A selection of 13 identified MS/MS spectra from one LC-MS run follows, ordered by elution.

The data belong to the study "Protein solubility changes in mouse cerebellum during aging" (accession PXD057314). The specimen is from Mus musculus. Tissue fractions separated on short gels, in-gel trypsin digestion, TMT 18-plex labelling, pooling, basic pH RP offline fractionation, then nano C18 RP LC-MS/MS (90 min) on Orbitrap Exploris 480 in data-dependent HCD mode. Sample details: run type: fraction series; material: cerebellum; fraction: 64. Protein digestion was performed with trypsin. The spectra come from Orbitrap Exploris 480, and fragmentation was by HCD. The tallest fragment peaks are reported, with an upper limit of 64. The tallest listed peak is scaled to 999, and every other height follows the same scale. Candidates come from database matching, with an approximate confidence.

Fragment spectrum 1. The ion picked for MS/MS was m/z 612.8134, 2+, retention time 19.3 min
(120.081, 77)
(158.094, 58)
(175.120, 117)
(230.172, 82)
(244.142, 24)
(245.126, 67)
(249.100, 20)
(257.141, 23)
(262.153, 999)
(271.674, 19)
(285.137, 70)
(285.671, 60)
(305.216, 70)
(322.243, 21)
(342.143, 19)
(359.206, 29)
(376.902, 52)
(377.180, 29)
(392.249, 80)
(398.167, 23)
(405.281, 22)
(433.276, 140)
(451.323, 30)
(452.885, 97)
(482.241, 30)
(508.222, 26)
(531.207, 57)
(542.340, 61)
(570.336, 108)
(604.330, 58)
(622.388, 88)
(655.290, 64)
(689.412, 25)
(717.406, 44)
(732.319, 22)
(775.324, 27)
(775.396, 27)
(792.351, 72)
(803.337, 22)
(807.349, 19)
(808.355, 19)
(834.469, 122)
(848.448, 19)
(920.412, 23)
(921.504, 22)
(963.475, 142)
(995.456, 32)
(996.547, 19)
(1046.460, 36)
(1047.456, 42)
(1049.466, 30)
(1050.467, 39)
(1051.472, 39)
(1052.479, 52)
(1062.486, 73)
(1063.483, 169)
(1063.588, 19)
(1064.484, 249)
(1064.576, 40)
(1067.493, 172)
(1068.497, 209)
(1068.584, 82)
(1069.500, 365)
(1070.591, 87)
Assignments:
* 175.120 = y1
* 262.153 = y2
* 377.180 = y3
* 508.222 = y4
* 655.290 = y5
* 792.351 = y6
* 433.276 = b1
* 570.336 = b2
* 717.406 = b3
* 848.448 = b4
* 963.475 = b5
* 482.241 = b5 2+
* 158.094 = y1-NH3
* 244.142 = y2-H2O
* 245.126 = y2-NH3
* 775.324 = y6-NH3
* 405.281 = a1
* 542.340 = a2
* 689.412 = a3
* 257.141 = internal HF-CO
* 285.137 = internal HF
* 531.207 = internal HFMD
* 120.081 = imm F
* 305.216 = whole tag
Proposed sequence: (+304.21)-QHFMDSR (99%)

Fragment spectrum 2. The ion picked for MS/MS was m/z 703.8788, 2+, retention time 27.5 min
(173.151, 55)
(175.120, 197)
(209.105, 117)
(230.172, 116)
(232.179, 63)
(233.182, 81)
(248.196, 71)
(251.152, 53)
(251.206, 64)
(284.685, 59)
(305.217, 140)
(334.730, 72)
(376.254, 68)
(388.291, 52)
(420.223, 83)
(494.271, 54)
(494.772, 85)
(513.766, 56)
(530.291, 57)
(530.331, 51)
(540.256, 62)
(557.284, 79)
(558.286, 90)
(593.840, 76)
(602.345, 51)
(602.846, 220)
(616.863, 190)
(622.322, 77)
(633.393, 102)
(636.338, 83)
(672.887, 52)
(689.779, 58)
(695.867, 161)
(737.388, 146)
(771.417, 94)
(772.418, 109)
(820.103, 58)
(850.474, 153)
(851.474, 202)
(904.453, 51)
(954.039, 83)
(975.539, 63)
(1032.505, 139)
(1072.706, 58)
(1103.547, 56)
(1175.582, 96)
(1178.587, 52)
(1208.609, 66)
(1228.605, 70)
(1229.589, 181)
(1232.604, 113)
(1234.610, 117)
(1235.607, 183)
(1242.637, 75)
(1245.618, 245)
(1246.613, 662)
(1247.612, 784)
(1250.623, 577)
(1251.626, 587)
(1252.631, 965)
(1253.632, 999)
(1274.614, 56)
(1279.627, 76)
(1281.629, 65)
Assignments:
* 175.120 = y1
* 420.223 = y4
* 557.284 = y5
* 771.417 = y7
* 376.254 = b1
* 636.338 = b3
* 737.388 = b4
* 850.474 = b5
* 494.271 = b6 2+
* 540.256 = y5-NH3
* 305.217 = whole tag
Proposed sequence: (+304.21)-AMETLHASSR (90%)

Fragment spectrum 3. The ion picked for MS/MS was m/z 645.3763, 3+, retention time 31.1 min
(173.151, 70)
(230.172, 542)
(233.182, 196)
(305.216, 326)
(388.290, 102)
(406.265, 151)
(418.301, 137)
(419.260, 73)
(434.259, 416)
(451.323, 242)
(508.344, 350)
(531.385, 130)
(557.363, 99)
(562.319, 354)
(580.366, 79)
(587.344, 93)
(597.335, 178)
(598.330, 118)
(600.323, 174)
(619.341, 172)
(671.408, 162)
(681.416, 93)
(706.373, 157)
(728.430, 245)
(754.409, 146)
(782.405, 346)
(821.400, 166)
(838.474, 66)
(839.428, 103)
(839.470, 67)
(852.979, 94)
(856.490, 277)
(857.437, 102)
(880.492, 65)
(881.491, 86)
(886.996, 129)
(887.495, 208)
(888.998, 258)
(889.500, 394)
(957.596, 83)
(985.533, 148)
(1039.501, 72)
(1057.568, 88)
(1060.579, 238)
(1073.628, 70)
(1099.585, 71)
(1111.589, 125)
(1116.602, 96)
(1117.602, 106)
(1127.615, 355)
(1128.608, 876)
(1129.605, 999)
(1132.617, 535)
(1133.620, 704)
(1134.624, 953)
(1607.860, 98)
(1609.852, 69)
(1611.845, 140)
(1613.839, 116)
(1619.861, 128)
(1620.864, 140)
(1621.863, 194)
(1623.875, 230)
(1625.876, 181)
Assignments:
* 451.323 = y1
* 580.366 = y2
* 681.416 = y3
* 557.363 = y4 2+
* 419.260 = b1
* 706.373 = b4
* 821.400 = b5
* 305.216 = whole tag
Proposed sequence: (+304.21)-NTADDK(+304.21)TEK(+304.21) (90%)

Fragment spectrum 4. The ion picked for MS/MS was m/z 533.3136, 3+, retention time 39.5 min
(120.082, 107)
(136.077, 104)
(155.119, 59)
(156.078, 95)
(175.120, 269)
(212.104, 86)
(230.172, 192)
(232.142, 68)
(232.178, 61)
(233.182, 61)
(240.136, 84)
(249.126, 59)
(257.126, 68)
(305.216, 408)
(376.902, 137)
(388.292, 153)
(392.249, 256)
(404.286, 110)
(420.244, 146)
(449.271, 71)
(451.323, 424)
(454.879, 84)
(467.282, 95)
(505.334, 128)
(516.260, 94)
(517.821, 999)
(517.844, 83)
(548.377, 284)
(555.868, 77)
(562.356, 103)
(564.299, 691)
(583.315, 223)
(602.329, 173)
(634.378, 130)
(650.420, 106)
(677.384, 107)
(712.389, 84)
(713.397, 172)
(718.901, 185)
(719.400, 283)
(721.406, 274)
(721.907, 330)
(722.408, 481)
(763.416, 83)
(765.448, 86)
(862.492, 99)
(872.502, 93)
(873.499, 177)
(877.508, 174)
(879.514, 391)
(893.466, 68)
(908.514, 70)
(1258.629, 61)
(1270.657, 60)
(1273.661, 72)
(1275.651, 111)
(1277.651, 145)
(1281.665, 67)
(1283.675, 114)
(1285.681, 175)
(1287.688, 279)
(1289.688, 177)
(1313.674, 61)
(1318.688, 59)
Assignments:
* 451.323 = y1
* 650.420 = y3
* 765.448 = y4
* 517.821 = y6 2+
* 392.249 = b1
* 449.271 = b2
* 564.299 = b3
* 677.384 = b4
* 562.356 = y2-NH3
* 305.216 = whole tag
Proposed sequence: (+304.21)-SGDLRDAQK(+304.21) (99%)

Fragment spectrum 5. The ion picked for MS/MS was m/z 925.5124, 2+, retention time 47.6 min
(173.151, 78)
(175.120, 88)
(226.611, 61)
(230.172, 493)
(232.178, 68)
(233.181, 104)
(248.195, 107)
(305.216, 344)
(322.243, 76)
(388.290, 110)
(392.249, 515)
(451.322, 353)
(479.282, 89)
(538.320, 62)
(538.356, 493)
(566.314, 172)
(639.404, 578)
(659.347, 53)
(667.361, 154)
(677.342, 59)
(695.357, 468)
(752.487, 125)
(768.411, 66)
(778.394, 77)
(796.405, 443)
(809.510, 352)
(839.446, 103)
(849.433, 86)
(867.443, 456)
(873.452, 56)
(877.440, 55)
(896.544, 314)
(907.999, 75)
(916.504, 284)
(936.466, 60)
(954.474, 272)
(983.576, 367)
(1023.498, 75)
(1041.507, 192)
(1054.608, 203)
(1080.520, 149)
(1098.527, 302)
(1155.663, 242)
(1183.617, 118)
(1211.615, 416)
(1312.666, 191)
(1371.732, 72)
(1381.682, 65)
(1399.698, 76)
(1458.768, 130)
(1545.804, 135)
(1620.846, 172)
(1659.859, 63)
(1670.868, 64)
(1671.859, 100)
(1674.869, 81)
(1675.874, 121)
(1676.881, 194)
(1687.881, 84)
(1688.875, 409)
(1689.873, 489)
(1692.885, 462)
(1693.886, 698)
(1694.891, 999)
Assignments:
* 451.322 = y1
* 538.356 = y2
* 639.404 = y3
* 752.487 = y4
* 809.510 = y5
* 896.544 = y6
* 983.576 = y7
* 1054.608 = y8
* 1155.663 = y9
* 1371.732 = y11
* 1458.768 = y12
* 392.249 = b1
* 479.282 = b2
* 566.314 = b3
* 695.357 = b4
* 796.405 = b5
* 867.443 = b6
* 954.474 = b7
* 1041.507 = b8
* 1098.527 = b9
* 1211.615 = b10
* 1312.666 = b11
* 1399.698 = b12
* 677.342 = b4-H2O
* 778.394 = b5-H2O
* 849.433 = b6-H2O
* 936.466 = b7-H2O
* 1023.498 = b8-H2O
* 1080.520 = b9-H2O
* 1381.682 = b12-H2O
* 538.320 = a3
* 667.361 = a4
* 768.411 = a5
* 839.446 = a6
* 1183.617 = a10
* 916.504 = precursor-H2O 2+
* 305.216 = whole tag
Proposed sequence: (+304.21)-SSSETASSGLTSK(+304.21) (99%)

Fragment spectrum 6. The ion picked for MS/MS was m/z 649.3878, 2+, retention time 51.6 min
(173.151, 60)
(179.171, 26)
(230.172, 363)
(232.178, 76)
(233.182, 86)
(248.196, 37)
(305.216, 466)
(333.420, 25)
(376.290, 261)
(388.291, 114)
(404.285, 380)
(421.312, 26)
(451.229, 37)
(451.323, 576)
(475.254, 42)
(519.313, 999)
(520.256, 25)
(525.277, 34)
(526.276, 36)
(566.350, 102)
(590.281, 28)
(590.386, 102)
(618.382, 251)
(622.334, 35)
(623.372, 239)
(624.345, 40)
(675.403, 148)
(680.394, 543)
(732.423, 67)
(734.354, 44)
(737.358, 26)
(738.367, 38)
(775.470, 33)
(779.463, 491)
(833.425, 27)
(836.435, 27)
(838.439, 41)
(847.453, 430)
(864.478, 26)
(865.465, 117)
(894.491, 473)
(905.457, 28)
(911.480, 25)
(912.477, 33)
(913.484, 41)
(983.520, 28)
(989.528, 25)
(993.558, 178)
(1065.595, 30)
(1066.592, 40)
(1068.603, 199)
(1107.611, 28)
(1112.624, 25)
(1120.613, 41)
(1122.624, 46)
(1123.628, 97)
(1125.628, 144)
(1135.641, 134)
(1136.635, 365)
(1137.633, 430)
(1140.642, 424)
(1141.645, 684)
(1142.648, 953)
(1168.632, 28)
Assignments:
* 451.323 = y1
* 566.350 = y2
* 623.372 = y3
* 680.394 = y4
* 779.463 = y5
* 894.491 = y6
* 404.285 = b1
* 519.313 = b2
* 618.382 = b3
* 675.403 = b4
* 732.423 = b5
* 847.453 = b6
* 376.290 = a1
* 590.386 = a3
* 305.216 = whole tag
Proposed sequence: (+304.21)-VDVGGDK(+304.21) (99%)

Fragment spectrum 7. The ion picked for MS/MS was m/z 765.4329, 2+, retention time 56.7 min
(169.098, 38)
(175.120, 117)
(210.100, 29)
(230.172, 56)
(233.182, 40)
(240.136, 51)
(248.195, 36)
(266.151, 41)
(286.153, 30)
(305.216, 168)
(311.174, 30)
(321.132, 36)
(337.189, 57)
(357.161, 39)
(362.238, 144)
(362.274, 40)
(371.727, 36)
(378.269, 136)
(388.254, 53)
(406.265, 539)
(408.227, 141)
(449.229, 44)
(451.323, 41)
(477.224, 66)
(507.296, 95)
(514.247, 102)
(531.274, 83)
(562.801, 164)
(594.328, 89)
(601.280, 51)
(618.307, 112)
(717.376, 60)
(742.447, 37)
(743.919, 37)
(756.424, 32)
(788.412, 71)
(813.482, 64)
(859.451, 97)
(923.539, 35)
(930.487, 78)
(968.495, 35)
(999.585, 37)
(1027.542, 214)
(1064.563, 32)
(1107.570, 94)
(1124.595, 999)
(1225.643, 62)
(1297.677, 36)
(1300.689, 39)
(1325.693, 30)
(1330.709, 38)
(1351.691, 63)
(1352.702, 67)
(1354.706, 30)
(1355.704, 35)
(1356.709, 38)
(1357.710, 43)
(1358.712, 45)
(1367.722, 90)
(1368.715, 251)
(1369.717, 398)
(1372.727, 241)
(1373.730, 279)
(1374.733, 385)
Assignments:
* 175.120 = y1
* 531.274 = y4
* 618.307 = y5
* 717.376 = y6
* 788.412 = y7
* 859.451 = y8
* 930.487 = y9
* 1027.542 = y10
* 1124.595 = y11
* 562.801 = y11 2+
* 406.265 = b1
* 742.447 = b5
* 813.482 = b6
* 999.585 = b8
* 286.153 = y2-NH3
* 514.247 = y4-NH3
* 601.280 = y5-NH3
* 1107.570 = y11-NH3
* 378.269 = a1
* 756.424 = precursor-H2O 2+
* 169.098 = internal PA
* 240.136 = internal PAA
* 266.151 = internal PPA
* 311.174 = internal PAAA
* 337.189 = internal PPAA
* 357.161 = internal PMQ
* 408.227 = internal PPAAA
* 507.296 = internal PPAAAV
* 305.216 = whole tag
Proposed sequence: (+304.21)-TPPAAAVSPMQR (99%)

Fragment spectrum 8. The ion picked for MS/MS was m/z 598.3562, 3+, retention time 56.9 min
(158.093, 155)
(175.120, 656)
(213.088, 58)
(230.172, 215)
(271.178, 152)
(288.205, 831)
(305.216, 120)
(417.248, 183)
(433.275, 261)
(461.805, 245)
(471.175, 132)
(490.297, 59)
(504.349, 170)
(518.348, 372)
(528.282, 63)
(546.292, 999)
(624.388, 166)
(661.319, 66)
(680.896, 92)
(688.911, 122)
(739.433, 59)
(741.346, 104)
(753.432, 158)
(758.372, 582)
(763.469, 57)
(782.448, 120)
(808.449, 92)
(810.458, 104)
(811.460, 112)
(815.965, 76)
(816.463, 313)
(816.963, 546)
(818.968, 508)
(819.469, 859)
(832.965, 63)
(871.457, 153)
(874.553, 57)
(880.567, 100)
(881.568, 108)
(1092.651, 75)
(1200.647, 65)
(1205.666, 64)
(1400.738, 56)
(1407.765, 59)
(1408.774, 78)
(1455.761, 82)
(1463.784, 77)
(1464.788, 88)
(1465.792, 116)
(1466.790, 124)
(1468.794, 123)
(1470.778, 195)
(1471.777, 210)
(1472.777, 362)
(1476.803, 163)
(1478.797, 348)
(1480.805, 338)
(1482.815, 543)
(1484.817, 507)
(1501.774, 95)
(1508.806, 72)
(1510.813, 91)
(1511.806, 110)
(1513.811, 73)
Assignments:
* 175.120 = y1
* 288.205 = y2
* 417.248 = y3
* 546.292 = y4
* 661.319 = y5
* 758.372 = y6
* 871.457 = y7
* 680.896 = y9 2+
* 433.275 = b1
* 490.297 = b2
* 461.805 = b3 2+
* 518.348 = b4 2+
* 624.388 = b6 2+
* 688.911 = b7 2+
* 753.432 = b8 2+
* 158.093 = y1-NH3
* 271.178 = y2-NH3
* 528.282 = y4-H2O
* 741.346 = y6-NH3
* 213.088 = internal PD
* 471.175 = internal PDEE
* 305.216 = whole tag
Proposed sequence: (+304.21)-QGK(+304.21)IPDEELR (99%)

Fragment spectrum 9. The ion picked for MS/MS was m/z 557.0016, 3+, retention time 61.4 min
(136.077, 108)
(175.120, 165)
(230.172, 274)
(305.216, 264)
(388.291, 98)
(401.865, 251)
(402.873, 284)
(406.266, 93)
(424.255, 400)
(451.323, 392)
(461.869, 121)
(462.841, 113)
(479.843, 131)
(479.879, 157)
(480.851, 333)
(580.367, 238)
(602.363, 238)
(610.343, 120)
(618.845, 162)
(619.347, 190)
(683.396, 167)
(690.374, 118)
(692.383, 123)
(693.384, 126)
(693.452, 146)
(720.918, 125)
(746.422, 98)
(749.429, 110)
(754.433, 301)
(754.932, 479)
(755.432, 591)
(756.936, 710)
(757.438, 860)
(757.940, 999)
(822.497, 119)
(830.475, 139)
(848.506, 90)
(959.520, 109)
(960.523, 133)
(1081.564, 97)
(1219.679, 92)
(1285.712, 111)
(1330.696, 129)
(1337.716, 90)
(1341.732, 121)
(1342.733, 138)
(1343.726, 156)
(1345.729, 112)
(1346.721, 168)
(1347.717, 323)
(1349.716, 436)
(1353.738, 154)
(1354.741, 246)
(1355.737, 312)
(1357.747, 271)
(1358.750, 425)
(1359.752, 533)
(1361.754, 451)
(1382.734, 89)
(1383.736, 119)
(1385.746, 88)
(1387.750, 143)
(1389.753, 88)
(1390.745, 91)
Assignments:
* 451.323 = y1
* 580.367 = y2
* 693.452 = y3
* 822.497 = y4
* 406.266 = b1
* 424.255 = b5 2+
* 602.363 = b3-NH3
* 830.475 = b5-NH3
* 959.520 = b6-NH3
* 305.216 = whole tag
* 960.523 = b6-NH3 M+1
Proposed sequence: (+304.21)-TGRLDELEK(+304.21) (90%)

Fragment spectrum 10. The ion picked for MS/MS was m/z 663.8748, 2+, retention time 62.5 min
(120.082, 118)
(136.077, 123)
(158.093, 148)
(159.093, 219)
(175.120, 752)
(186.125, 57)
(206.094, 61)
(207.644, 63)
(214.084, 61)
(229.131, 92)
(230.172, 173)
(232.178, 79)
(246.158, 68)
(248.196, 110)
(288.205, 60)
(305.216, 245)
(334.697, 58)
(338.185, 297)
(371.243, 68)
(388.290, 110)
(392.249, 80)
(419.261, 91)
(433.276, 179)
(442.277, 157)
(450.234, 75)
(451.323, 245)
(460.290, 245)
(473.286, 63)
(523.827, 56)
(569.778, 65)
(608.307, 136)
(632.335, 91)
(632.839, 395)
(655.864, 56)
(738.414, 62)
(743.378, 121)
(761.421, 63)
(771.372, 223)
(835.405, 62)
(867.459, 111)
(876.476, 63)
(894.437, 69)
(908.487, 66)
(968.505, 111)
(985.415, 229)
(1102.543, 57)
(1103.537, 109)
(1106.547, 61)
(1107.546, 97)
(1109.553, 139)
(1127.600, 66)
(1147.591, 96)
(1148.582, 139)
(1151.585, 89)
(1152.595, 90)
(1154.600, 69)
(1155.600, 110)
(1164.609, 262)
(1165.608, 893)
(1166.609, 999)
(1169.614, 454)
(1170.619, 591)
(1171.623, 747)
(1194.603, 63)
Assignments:
* 175.120 = y1
* 246.158 = y2
* 460.290 = y4
* 761.421 = y7
* 908.487 = y8
* 419.261 = b1
* 738.414 = b4
* 867.459 = b5
* 968.505 = b6
* 158.093 = y1-NH3
* 229.131 = y2-NH3
* 442.277 = y4-H2O
* 120.082 = imm F
* 305.216 = whole tag
Proposed sequence: (+304.21)-NFTAETIAR (99%)

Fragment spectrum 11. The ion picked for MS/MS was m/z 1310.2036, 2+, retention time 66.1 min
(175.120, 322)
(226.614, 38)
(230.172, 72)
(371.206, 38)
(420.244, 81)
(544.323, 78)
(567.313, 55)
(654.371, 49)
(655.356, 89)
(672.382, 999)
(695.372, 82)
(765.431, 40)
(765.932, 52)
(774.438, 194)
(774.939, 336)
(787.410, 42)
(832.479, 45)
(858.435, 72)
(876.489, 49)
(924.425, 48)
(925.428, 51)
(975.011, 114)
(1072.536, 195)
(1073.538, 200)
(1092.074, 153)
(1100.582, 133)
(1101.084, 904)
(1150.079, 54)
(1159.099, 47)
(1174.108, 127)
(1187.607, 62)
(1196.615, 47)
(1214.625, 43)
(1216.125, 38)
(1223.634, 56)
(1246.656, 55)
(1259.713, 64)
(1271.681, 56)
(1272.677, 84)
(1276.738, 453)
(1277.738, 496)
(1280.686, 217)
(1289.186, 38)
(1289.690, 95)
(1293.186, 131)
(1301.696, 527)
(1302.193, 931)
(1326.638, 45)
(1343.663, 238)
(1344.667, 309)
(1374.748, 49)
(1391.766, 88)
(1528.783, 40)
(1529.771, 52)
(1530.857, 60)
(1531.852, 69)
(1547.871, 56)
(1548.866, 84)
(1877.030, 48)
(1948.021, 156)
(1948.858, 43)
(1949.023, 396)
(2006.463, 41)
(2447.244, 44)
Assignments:
* 175.120 = y1
* 544.323 = y5
* 672.382 = y6
* 787.410 = y7
* 1276.738 = y9
* 1391.766 = y10
* 1547.871 = y11
* 774.438 = y11 2+
* 1100.582 = y16 2+
* 420.244 = b1
* 567.313 = b2
* 695.372 = b3
* 858.435 = b4
* 1072.536 = b6
* 1343.663 = b8
* 1948.021 = b11
* 371.206 = y3-NH3
* 655.356 = y6-NH3
* 1259.713 = y9-NH3
* 1374.748 = y10-NH3
* 765.431 = y11-H2O 2+
* 1092.074 = y16-NH3 2+
* 1326.638 = b8-NH3
* 1214.625 = b16-NH3 2+
* 1301.696 = precursor-NH3 2+
* 765.932 = y11-H2O 2+ M+1
* 774.939 = y11 2+ M+1
* 1073.538 = b6 M+1
* 1277.738 = y9 M+1
* 1302.193 = precursor-NH3 2+ M+1
* 1344.667 = b8 M+1
* 1548.866 = y11 M+1
Proposed sequence: (+304.21)-DFQYVDRDGK(+304.21)DQGVNVR (99%)

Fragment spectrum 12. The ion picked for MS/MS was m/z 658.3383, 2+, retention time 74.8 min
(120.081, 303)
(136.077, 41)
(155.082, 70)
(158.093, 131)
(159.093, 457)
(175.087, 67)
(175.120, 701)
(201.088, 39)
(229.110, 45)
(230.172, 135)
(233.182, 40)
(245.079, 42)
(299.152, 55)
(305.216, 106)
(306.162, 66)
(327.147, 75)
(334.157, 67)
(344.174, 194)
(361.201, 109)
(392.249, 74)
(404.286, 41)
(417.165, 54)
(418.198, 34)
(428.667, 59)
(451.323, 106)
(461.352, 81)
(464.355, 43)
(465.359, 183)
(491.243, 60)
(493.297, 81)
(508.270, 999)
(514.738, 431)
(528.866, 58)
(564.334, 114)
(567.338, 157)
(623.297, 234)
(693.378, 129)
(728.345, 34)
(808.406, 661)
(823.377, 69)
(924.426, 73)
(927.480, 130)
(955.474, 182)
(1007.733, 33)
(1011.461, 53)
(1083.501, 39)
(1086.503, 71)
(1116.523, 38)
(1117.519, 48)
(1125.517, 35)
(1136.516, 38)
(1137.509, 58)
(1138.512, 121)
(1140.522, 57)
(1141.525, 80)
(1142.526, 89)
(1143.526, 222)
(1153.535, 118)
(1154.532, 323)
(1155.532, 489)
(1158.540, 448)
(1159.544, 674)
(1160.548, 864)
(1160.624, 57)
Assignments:
* 175.120 = y1
* 361.201 = y2
* 508.270 = y3
* 623.297 = y4
* 823.377 = y6
* 924.426 = y7
* 392.249 = b1
* 493.297 = b2
* 564.334 = b3
* 693.378 = b4
* 808.406 = b5
* 955.474 = b6
* 158.093 = y1-NH3
* 344.174 = y2-NH3
* 491.243 = y3-NH3
* 927.480 = a6
* 201.088 = internal AE
* 245.079 = internal ED
* 306.162 = internal FW-CO
* 334.157 = internal FW
* 417.165 = internal TAED
* 120.081 = imm F
* 159.093 = imm W
* 305.216 = whole tag
Proposed sequence: (+304.21)-STAEDFWR (99%)

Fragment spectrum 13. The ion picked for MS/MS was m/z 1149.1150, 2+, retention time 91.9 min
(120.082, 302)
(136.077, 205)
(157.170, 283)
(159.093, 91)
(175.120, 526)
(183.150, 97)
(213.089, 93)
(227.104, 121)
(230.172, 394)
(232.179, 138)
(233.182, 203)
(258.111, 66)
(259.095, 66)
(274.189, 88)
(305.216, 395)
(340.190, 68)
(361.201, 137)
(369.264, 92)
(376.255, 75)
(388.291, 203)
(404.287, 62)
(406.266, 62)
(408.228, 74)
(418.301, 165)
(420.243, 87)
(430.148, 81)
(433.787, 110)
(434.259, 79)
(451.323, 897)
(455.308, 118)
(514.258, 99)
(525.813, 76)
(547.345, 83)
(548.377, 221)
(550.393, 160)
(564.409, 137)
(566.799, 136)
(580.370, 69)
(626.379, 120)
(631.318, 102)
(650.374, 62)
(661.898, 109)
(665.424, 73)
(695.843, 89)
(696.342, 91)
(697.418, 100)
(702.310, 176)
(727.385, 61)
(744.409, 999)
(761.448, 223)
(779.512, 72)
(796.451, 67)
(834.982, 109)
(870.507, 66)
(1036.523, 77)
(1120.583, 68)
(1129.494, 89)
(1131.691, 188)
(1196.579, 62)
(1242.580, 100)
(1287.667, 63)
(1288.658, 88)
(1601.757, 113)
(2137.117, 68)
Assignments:
* 451.323 = y1
* 580.370 = y2
* 796.451 = y4
* 418.301 = b1
* 547.345 = b2
* 1287.667 = b8
* 120.082 = imm F
* 305.216 = whole tag
Proposed sequence: (+304.21)-LETSEFFELTSEEK(+304.21) (90%)